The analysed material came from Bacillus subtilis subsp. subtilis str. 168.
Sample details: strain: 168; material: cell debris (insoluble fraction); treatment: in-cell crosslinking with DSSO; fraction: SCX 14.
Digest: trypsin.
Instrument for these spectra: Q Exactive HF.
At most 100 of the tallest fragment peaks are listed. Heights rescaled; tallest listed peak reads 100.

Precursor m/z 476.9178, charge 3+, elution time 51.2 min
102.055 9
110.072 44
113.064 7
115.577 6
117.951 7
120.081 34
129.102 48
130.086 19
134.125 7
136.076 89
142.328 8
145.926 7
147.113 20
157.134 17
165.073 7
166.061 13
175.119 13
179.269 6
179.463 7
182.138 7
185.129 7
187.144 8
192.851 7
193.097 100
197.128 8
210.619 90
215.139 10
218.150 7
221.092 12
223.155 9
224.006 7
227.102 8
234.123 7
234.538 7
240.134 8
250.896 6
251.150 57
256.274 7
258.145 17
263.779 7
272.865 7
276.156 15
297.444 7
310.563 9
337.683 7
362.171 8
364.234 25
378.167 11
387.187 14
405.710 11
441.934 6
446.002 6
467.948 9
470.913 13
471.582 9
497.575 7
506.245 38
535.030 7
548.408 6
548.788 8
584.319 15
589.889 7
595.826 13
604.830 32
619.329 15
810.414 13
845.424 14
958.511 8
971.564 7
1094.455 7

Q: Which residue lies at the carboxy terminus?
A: K = lysine.

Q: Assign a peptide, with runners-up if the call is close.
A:
- GYLHLPELTEEK - 99%

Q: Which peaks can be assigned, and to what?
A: y1 at 147.113 | y2 at 276.156 | y4 at 506.245 | y5 at 619.329 | y7 at 845.424 | y8 at 958.511 | y10^2 at 604.830 | b2 at 221.092 | b5 at 584.319 | b7 at 810.414 | b7^2 at 405.710 | y1-H2O at 129.102 | y1-NH3 at 130.086 | y2-H2O at 258.145 | y3-H2O at 387.187 | y10-H2O^2 at 595.826 | a2 at 193.097 | precursor-H2O^3 at 470.913 | internal LT-CO at 187.144 | internal LT-H2O at 197.128 | internal LT at 215.139 | internal LH-CO at 223.155 | internal PE at 227.102 | internal LH at 251.150 | internal LHL at 364.234 | imm. E at 102.055 | imm. H at 110.072 | imm. Y at 136.076

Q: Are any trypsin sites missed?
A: There are none.

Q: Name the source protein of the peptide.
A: Surfactin synthase subunit 1 (srfAA, P27206), residues 816 to 827.

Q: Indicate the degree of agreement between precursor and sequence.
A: Theoretical m/z 476.9172; mass error +1.3 ppm.

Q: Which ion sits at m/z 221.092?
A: Ion b2 is the peak at m/z 221.092: the first 2 residues (GY), charge 1+.